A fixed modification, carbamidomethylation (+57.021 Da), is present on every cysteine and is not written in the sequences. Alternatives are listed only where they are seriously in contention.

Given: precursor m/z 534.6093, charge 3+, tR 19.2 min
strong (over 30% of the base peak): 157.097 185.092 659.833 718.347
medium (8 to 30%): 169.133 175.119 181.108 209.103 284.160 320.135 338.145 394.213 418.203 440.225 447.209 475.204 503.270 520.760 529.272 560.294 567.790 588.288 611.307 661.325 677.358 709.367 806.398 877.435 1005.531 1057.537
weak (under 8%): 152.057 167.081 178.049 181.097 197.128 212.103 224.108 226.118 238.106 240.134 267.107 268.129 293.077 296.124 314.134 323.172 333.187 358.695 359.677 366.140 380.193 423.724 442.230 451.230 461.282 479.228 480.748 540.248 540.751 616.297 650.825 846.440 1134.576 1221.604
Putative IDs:
1. SPVPSEKAESEKSAR: 0.99
Modified residues: none | Elemental formula: C66H112N20O26 | Precursor error: +0.3 ppm | Share of listed intensity explained: 52% | Bonds covered: 11 of 14 | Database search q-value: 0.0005 | Protein: Neurofilament protein (NF220, Q25388) | Order not fixed by the main ion series: S1-P2, S10-E11, S13-A14
Assignments: y1 (175.119); y3 (333.187); y4 (461.282); y6 (677.358); y7 (806.398); y8 (877.435); y9 (1005.531); y9²⁺ (503.270); y10 (1134.576); y10²⁺ (567.790); y11 (1221.604); y11²⁺ (611.307); y12²⁺ (659.833); y12³⁺ (440.225); y13²⁺ (709.367); b2 (185.092); b3 (284.160); y12-H2O²⁺ (650.825); b2-H2O (167.081); a2 (157.097); PV-CO internal (169.133); PV internal (197.128); PSE-H2O internal (296.124); PSE internal (314.134); PSEK internal (442.230)

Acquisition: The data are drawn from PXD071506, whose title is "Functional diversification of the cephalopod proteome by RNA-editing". Species in the dataset: Homo sapiens and Doryteuthis pealeii. The peptides result from digestion with trypsin. Measured on Orbitrap Exploris 480 (HCD).